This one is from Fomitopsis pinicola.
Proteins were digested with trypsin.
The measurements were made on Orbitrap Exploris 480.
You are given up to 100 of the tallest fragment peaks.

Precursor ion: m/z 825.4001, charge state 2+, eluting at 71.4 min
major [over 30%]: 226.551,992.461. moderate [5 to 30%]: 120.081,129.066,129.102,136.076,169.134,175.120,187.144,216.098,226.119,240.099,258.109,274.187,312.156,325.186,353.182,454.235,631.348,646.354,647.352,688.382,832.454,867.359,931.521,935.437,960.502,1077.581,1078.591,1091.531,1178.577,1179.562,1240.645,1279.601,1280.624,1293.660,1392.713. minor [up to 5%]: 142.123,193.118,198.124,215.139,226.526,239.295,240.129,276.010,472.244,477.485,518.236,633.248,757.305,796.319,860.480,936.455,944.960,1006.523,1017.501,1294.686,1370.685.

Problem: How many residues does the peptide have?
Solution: 14 residues long.

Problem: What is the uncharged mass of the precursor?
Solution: By the relation M = (m/z − 1.00728) × 2, M is 1648.786 Da.

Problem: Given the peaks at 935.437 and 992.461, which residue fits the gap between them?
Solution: gap=57.024; residue=glycine (G); residue mass=57.021

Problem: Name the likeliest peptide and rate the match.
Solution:
1. EQLTSVGSC(+57.02)WIDVR (99%)

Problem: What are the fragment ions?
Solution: 175.120 y1, 240.099 b2-H2O, 258.109 b2, 274.187 y2, 353.182 b3-H2O, 454.235 b4-H2O, 472.244 b4, 688.382 y5, 935.437 y7, 992.461 y8, 1091.531 y9, 1178.577 y10, 1279.601 y11, 1392.713 y12

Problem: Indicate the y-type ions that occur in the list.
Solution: y1, y2, y5, y7, y8, y9, y10, y11 and y12.

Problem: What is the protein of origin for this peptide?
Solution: NAD-binding protein (FOMPIDRAFT_162620, S8F2T9, Fomitopsis schrenkii), residues 235 to 248.

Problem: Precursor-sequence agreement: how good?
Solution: The calculated m/z equals 825.4012; accordingly, the error equals -1.4 ppm.